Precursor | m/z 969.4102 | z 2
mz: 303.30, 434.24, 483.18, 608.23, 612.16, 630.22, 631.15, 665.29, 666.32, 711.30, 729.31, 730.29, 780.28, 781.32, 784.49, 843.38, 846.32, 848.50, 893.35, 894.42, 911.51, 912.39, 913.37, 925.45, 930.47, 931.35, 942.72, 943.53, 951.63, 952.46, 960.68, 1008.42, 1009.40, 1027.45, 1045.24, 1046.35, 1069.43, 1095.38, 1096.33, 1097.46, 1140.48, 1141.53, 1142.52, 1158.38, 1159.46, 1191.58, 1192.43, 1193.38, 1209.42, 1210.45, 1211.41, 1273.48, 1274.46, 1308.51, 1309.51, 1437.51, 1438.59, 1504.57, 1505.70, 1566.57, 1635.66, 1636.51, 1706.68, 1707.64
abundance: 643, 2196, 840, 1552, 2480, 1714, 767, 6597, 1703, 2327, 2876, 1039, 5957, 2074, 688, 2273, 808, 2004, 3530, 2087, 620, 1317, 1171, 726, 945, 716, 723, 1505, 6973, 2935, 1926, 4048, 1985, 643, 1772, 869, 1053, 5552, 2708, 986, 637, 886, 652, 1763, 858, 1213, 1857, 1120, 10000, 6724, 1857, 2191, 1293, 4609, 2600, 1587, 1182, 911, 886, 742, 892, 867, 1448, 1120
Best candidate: ELEEEVNSDLDGC(pam)MAGR (fairly confident)
Molecular formula: C76H124N22O33S2 | Calculated monoisotopic mass: 1936.8143 Da | Mass error: -4.3 ppm | Intensity explained: 82% | Bonds covered: 14 of 16 | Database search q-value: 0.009 | Protein: phosphoenolpyruvate carboxykinase (GTP) (CGI_10014916, K1QEA6) | Location: 131-147 | Order not fixed by the main ion series: E1-L2, G16-R17
Peak assignments: y3 (303.30) | y4 (434.24) | b4-H2O (483.18) | y5 (608.23) | b5-H2O (612.16) | b5 (630.22) | b5 iso1 (631.15) | y6 (665.29) | y6 iso1 (666.32) | b6-H2O (711.30) | b6 (729.31) | b6 iso1 (730.29) | y7 (780.28) | y7 iso1 (781.32) | b7 (843.38) | y15²⁺ (848.50) | y8 (893.35) | y8 iso1 (894.42) | b8-H2O (912.39) | b8 (930.47) | b8 iso1 (931.35) | precursor-H2O²⁺ (960.68) | y9 (1008.42) | y9 iso1 (1009.40) | b9-H2O (1027.45) | y10 (1095.38) | y10 iso1 (1096.33) | b10-H2O (1140.48) | b10-NH3 (1141.53) | b10-NH3 iso1 (1142.52) | b10 (1158.38) | b10 iso1 (1159.46) | y11-NH3 (1192.43) | y11-NH3 iso1 (1193.38) | y11 (1209.42) | y11 iso1 (1210.45) | b11 (1273.48) | b11 iso1 (1274.46) | y12 (1308.51) | y12 iso1 (1309.51) | y13 (1437.51) | y13 iso1 (1438.59) | b13 (1504.57) | b13 iso1 (1505.70) | y14 (1566.57) | b14 (1635.66) | b14 iso1 (1636.51) | b15 (1706.68) | b15 iso1 (1707.64)

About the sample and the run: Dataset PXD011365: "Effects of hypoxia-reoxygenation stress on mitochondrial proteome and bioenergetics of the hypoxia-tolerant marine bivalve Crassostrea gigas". Sample source (organism): Magallana gigas. Experimental condition: material: gill mitochondria; extract: phosphoprotein-enriched mitochondrial proteins. enzyme=trypsin. MS2 resolution: low (0.5 m/z tolerance).